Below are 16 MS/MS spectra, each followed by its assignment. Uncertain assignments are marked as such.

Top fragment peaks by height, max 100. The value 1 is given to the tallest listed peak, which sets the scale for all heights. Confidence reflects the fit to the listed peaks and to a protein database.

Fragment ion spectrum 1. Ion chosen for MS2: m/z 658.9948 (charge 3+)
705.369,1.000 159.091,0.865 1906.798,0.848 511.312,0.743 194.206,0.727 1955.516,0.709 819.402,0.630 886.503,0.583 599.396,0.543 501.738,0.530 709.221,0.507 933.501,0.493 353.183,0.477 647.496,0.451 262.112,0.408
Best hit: SYQTYTLWLNPYQAAR
P(correct): 60%
Alternative assignments: none close
Observed mass: 1973.963 Da
Assigned peaks:
* 159.091 = immonium W
* 353.183 = y6^2
* 705.369 = y6
* 819.402 = y7

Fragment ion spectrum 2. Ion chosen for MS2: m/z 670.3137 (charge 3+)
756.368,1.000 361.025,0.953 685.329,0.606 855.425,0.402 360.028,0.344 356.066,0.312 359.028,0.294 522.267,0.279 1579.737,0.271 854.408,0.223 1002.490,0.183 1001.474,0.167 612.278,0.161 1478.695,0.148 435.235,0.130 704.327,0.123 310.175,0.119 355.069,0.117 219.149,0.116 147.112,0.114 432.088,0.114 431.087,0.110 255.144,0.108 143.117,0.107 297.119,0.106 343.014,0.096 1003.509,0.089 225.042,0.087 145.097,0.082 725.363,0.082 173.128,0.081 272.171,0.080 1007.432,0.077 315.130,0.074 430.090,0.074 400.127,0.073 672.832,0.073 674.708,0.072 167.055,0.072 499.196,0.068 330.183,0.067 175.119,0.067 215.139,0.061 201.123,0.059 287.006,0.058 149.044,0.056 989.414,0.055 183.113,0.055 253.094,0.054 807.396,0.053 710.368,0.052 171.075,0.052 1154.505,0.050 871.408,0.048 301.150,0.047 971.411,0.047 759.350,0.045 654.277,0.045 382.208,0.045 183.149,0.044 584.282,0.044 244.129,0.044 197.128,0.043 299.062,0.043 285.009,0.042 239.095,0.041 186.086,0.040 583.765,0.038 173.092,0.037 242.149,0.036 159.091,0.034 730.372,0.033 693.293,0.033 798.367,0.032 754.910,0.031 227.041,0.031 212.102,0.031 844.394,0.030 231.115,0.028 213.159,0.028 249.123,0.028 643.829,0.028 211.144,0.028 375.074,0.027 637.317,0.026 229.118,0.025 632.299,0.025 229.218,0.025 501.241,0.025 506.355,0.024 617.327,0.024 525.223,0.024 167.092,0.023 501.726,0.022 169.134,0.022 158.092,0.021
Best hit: EGQIDESTFFVAYSYPR
P(correct): 99%
Alternative assignments: none close
Backbone bonds with an ion: 9 of 16; Observed mass: 2007.919 Da
Assigned peaks:
* 158.092 = y1-NH3
* 175.119 = y1
* 255.144 = y2-NH3
* 272.171 = y2
* 297.119 = b3-H2O
* 315.130 = b3
* 435.235 = y3
* 522.267 = y4
* 654.277 = b6-H2O
* 685.329 = y5
* 756.368 = y6
* 989.414 = b9-H2O
* 1007.432 = b9
* 1154.505 = b10

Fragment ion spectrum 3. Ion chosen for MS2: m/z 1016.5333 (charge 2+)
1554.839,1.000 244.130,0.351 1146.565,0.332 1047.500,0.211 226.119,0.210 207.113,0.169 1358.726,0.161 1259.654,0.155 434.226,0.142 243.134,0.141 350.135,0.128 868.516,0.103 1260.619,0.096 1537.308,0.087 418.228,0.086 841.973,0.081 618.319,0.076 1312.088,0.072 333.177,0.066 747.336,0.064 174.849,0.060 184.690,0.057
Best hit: SFDKPVVIVTQAEAEAAEK
P(correct): 90%
Alternative assignments: none close
Backbone bonds with an ion: 8 of 18; Observed mass: 2031.052 Da
Assigned peaks:
* 207.113 = a2
* 244.130 = internal DK
* 350.135 = b3
* 418.228 = y4
* 618.319 = y6
* 841.973 = y16^2
* 1047.500 = y10
* 1146.565 = y11
* 1259.654 = y12
* 1358.726 = y13
* 1554.839 = y15

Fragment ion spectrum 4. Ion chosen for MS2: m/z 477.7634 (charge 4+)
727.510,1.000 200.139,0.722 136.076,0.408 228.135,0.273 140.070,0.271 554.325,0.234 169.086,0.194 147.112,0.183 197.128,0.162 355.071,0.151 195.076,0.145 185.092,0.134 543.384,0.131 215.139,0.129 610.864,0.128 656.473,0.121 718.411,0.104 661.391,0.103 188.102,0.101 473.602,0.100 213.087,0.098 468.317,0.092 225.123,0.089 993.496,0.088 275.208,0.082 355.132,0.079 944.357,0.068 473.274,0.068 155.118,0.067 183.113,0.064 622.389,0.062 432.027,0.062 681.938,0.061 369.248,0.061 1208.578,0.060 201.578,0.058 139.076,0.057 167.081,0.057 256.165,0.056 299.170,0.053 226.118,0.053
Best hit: ETELNTLDKLEAYIKK
P(correct): 90%
Alternative assignments: none close
Backbone bonds with an ion: 7 of 15; Observed mass: 1907.024 Da
Assigned peaks:
* 136.076 = immonium Y
* 147.112 = y1
* 213.087 = b2-H2O
* 275.208 = y2
* 554.325 = y9^2
* 610.864 = y10^2
* 622.389 = y5
* 661.391 = y11^2
* 718.411 = y12^2

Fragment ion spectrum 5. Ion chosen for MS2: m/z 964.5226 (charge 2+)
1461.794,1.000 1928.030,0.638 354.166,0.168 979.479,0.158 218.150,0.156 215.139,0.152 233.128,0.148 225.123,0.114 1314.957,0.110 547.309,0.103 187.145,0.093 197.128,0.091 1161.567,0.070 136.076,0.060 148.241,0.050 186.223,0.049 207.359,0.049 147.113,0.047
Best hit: (-17.03)-QLELPYGQDKLISELAK
P(correct): 90%
Alternative assignments: none close
Backbone bonds with an ion: 6 of 16; Observed mass: 1927.031 Da
Assigned peaks:
* 136.076 = immonium Y
* 147.113 = y1
* 197.128 = a2
* 218.150 = y2
* 225.123 = b2
* 354.166 = b3
* 547.309 = y5
* 1461.794 = y13
* 1928.030 = p

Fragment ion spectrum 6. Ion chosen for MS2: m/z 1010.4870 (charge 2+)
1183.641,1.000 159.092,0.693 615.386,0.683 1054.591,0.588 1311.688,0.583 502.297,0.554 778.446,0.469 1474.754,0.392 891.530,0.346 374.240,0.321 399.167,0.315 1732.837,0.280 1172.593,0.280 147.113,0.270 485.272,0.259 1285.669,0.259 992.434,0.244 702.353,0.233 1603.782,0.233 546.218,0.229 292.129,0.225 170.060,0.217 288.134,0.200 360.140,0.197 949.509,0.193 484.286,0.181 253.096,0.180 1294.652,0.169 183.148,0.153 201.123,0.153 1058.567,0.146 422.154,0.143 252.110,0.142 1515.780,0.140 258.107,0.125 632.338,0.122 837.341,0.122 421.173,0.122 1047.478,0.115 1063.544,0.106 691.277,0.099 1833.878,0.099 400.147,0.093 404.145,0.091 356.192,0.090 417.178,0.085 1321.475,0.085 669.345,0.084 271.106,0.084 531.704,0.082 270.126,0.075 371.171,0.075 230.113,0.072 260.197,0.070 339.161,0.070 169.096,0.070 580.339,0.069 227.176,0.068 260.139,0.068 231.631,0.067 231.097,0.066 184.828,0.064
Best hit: WTEEYQEYLYIQNLK
P(correct): 99%
Alternative assignments: none close
Backbone bonds with an ion: 14 of 14; Observed mass: 2018.959 Da
Assigned peaks:
* 147.113 = y1
* 159.092 = immonium W
* 230.113 = internal QE-CO
* 231.097 = internal TE
* 258.107 = internal QE
* 260.139 = a2
* 260.197 = y2
* 270.126 = b2-H2O
* 288.134 = b2
* 292.129 = internal YQ
* 356.192 = internal IQN
* 360.140 = internal TEE
* 374.240 = y3
* 399.167 = b3-H2O
* 404.145 = internal EEY-H2O
* 417.178 = b3
* 421.173 = internal EYQ
* 422.154 = internal EEY
* 484.286 = y4-H2O
* 485.272 = y4-NH3
* 502.297 = y4
* 546.218 = b4
* 615.386 = y5
* 691.277 = b5-H2O
* 778.446 = y6
* 837.341 = b6
* 891.530 = y7
* 1054.591 = y8
* 1183.641 = y9
* 1294.652 = y10-NH3
* 1311.688 = y10
* 1474.754 = y11
* 1603.782 = y12
* 1732.837 = y13
* 1833.878 = y14

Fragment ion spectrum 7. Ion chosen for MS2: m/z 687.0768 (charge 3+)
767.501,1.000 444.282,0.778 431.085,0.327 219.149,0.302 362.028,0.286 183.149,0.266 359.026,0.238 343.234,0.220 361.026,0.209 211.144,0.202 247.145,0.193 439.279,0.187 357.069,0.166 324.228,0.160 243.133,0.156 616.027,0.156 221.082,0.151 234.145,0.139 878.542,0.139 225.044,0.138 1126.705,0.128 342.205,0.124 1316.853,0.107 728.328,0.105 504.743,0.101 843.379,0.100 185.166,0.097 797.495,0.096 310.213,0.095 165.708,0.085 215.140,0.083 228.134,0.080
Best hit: GLVELSANAPLVQPILPLSK
P(correct): 60%
Alternative assignments: none close
Observed mass: 2058.209 Da
Assigned peaks:
* 234.145 = y2
* 310.213 = internal PLV
* 324.228 = internal PIL
* 342.205 = internal LVE
* 439.279 = y8-H2O^2
* 444.282 = y4
* 767.501 = y7
* 878.542 = y8-NH3

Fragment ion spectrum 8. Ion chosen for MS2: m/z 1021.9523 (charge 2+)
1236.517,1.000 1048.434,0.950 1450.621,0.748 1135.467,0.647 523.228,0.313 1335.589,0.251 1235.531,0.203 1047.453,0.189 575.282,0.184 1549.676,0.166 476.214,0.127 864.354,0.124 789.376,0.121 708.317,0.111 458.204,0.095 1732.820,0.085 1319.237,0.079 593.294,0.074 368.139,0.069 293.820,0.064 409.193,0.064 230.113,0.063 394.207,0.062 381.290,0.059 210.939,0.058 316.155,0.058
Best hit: AGTYTVDVTSPSPENC[+58.0055]TSR
P(correct): 90%
Alternative assignments: none close
Observed mass: 2041.890 Da
Assigned peaks:
* 230.113 = b3
* 476.214 = b5-H2O
* 575.282 = b6-H2O
* 593.294 = b6
* 708.317 = b7
* 789.376 = b8-H2O
* 864.354 = y7
* 1048.434 = y9
* 1135.467 = y10
* 1236.517 = y11
* 1335.589 = y12
* 1450.621 = y13
* 1549.676 = y14

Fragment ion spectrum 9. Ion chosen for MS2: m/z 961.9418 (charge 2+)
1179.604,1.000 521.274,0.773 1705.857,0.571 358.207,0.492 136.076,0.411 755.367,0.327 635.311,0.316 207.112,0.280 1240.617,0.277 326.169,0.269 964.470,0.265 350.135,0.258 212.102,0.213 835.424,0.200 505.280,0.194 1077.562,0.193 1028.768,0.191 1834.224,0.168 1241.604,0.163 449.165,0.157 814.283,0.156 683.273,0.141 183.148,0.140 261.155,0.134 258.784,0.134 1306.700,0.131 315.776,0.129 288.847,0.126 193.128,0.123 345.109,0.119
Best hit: AYDDFAYLESINPNYK
P(correct): 90%
Alternative assignments: none close
Backbone bonds with an ion: 7 of 15; Observed mass: 1921.869 Da
Assigned peaks:
* 136.076 = immonium Y
* 207.112 = a2
* 350.135 = b3
* 449.165 = internal DDFA
* 521.274 = y4
* 635.311 = y5
* 683.273 = b6
* 835.424 = y7
* 964.470 = y8
* 1077.562 = y9
* 1240.617 = y10

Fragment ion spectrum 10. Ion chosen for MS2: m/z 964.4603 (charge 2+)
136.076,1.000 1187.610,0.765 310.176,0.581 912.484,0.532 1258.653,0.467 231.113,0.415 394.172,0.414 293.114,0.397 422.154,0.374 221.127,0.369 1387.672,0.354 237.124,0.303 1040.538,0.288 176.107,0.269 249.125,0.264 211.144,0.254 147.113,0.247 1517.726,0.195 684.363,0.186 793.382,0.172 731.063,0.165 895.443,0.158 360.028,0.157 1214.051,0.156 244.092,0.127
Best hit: FTYEEAFQDLNFIYK
P(correct): 99%
Alternative assignments: none close
Backbone bonds with an ion: 9 of 14; Observed mass: 1926.906 Da
Assigned peaks:
* 136.076 = immonium Y
* 147.113 = y1
* 221.127 = a2
* 231.113 = b2-H2O
* 244.092 = internal QD
* 249.125 = b2
* 293.114 = internal YE
* 310.176 = y2
* 394.172 = b3-H2O
* 422.154 = internal YEE
* 684.363 = y5
* 895.443 = y7-NH3
* 912.484 = y7
* 1040.538 = y8
* 1187.610 = y9
* 1258.653 = y10
* 1387.672 = y11

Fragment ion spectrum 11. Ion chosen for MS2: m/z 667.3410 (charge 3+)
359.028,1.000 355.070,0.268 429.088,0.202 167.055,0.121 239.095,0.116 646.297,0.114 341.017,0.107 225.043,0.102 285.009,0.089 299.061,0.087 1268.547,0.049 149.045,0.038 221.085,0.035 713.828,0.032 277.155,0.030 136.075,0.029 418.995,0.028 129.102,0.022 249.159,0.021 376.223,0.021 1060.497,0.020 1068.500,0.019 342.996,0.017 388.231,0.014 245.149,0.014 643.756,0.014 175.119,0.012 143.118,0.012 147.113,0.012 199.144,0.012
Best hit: YLVVVPSSSPENTHAGGTGK
P(correct): 90%
Alternative assignments: none close
Backbone bonds with an ion: 5 of 19; Observed mass: 1999.001 Da
Assigned peaks:
* 129.102 = y1-H2O
* 136.075 = immonium Y
* 147.113 = y1
* 249.159 = a2
* 277.155 = b2
* 376.223 = b3
* 713.828 = y15^2
* 1068.500 = y11

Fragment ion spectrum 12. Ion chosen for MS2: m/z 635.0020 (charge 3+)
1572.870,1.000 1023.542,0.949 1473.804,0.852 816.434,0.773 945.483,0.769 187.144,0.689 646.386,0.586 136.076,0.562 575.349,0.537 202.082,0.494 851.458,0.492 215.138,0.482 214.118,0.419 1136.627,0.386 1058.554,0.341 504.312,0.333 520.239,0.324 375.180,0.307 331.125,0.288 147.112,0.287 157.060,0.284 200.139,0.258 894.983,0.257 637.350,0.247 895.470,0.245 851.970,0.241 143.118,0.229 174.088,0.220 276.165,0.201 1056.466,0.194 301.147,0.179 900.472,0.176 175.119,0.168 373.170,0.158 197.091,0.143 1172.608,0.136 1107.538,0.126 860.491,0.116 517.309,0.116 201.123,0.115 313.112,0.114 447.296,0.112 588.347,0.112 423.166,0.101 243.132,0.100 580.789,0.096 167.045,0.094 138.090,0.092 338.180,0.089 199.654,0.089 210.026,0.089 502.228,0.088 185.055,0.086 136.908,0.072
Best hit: NSEVSLHIYDVAAGTAKK
P(correct): 99%
Alternative assignments: none close
Backbone bonds with an ion: 13 of 17; Observed mass: 1901.984 Da
Assigned peaks:
* 136.076 = immonium Y
* 147.112 = y1
* 174.088 = a2
* 185.055 = b2-NH3
* 200.139 = internal AK
* 201.123 = internal SL
* 202.082 = b2
* 313.112 = b3-H2O
* 331.125 = b3
* 338.180 = internal SLH
* 375.180 = b7-H2O^2
* 447.296 = y4
* 504.312 = y5
* 575.349 = y6
* 637.350 = y12^2
* 646.386 = y7
* 851.458 = y16^2
* 860.491 = y9
* 894.983 = y17^2
* 1023.542 = y10
* 1136.627 = y11
* 1473.804 = y14
* 1572.870 = y15

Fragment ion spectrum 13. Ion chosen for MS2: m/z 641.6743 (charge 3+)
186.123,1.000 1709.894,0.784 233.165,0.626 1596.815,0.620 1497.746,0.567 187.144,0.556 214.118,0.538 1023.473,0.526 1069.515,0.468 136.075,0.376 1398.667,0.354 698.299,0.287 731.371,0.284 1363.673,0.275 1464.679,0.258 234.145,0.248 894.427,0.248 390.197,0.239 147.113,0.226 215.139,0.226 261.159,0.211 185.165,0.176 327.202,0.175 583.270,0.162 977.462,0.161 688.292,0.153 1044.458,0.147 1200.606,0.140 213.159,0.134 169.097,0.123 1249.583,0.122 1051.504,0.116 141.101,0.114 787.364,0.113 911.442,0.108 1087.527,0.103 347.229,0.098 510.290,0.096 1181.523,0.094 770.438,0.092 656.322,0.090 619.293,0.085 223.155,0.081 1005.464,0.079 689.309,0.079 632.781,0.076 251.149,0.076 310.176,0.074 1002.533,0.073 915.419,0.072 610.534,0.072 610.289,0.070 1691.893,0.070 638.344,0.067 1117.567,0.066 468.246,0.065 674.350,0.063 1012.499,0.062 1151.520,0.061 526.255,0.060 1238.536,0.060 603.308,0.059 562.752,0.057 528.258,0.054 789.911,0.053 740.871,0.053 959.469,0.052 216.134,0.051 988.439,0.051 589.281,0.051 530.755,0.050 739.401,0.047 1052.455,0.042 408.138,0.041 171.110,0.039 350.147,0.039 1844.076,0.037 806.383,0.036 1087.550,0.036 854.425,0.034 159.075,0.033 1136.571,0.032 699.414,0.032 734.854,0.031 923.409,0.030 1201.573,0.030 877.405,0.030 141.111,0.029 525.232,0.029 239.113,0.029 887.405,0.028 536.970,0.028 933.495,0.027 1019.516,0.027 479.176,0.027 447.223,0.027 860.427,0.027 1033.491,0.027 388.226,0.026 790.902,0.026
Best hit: NVIVVSGHDHNLQYISK
P(correct): 99%
Alternative assignments: none close
Backbone bonds with an ion: 12 of 16; Observed mass: 1922.001 Da
Assigned peaks:
* 136.075 = immonium Y
* 147.113 = y1
* 185.165 = internal VI-CO
* 186.123 = a2
* 213.159 = internal VI
* 214.118 = b2
* 216.134 = y2-H2O
* 234.145 = y2
* 310.176 = b3-NH3
* 327.202 = b3
* 347.229 = y3
* 510.290 = y4
* 619.293 = y10-NH3^2
* 638.344 = y5
* 656.322 = y11^2
* 740.871 = y13-NH3^2
* 789.911 = y14-H2O^2
* 1002.533 = y8
* 1117.567 = y9
* 1398.667 = y12
* 1497.746 = y13
* 1596.815 = y14
* 1691.893 = y15-H2O
* 1709.894 = y15

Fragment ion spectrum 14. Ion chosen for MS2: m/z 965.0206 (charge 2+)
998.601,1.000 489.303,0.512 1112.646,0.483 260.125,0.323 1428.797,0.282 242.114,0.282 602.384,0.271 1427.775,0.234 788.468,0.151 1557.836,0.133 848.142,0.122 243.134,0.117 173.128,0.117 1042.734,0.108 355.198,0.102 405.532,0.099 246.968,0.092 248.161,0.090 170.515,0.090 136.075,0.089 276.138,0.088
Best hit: TASLESDLNPIWIGAITK
P(correct): 90%
Alternative assignments: none close
Backbone bonds with an ion: 8 of 17; Observed mass: 1928.027 Da
Assigned peaks:
* 242.114 = b3-H2O
* 243.134 = internal LE
* 248.161 = y2
* 260.125 = b3
* 355.198 = b4-H2O
* 489.303 = y5
* 602.384 = y6
* 788.468 = y7
* 998.601 = y9
* 1112.646 = y10
* 1427.775 = y13

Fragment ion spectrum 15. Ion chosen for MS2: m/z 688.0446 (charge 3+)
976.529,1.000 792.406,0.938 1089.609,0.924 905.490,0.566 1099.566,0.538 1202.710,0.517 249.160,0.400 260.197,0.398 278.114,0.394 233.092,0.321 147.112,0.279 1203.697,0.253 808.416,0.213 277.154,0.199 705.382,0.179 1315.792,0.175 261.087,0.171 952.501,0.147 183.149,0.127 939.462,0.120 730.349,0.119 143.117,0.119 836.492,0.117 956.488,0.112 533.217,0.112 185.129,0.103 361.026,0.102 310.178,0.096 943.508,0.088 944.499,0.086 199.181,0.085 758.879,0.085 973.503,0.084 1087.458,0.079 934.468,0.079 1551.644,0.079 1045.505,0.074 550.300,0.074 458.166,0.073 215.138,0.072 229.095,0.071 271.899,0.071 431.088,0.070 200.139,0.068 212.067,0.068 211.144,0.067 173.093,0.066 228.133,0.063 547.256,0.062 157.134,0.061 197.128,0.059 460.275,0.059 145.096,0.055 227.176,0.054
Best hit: YNNGANLLLLAISSDKDLK
P(correct): 99%
Alternative assignments: none close
Backbone bonds with an ion: 10 of 18; Observed mass: 2061.112 Da
Assigned peaks:
* 147.112 = y1
* 157.134 = internal LA-CO
* 185.129 = internal LA
* 199.181 = internal LL-CO
* 200.139 = internal NL-CO
* 227.176 = internal LL
* 228.133 = internal NL
* 229.095 = internal NN
* 260.197 = y2
* 261.087 = b2-NH3
* 278.114 = b2
* 705.382 = y6
* 792.406 = y7
* 905.490 = y8
* 956.488 = b9-NH3
* 973.503 = b9
* 976.529 = y9
* 1089.609 = y10
* 1202.710 = y11
* 1315.792 = y12

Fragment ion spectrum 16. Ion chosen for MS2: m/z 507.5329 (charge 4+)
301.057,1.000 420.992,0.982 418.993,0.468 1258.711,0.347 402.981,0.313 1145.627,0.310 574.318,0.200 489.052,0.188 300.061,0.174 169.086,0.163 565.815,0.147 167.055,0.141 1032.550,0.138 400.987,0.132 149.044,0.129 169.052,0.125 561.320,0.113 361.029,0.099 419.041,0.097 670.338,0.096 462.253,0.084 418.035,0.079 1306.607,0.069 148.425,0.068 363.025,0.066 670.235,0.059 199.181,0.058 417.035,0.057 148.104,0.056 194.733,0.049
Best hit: VGDVVEAVILTLDREDRK
P(correct): 60%
Alternative assignments: none close
Observed mass: 2026.102 Da
Assigned peaks:
* 670.338 = b7
* 1032.550 = y8
* 1145.627 = y9
* 1258.711 = y10

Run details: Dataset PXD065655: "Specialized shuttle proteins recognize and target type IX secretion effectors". organism=Flavobacterium johnsoniae. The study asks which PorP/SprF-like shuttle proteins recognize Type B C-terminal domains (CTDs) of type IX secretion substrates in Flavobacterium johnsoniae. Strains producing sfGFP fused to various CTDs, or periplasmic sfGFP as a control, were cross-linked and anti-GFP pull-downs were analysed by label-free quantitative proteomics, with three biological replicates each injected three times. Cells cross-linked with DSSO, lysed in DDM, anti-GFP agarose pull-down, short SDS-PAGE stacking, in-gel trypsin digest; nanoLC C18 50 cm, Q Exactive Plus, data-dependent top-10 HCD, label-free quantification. Peptides were produced with trypsin as the protease. Source instrument: Q Exactive Plus. Note that fragments of known charge are reported as if singly charged.